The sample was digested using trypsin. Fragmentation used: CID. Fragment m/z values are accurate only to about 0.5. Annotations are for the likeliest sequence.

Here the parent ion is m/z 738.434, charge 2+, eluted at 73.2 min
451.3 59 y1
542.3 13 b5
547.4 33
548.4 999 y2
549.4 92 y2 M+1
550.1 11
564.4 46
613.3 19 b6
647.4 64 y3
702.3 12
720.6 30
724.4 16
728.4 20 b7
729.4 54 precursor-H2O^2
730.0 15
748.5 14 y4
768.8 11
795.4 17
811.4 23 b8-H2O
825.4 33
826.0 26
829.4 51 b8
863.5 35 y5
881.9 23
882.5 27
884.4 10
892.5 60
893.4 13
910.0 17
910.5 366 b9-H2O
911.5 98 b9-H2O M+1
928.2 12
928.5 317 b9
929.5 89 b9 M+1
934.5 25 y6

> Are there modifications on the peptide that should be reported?
Yes, this peptide has a TMTpro tag on K11.

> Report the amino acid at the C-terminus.
Lysine, i.e. K.

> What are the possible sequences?
SLVEIADTVPK(+304.21)
Estimated probability: 0.99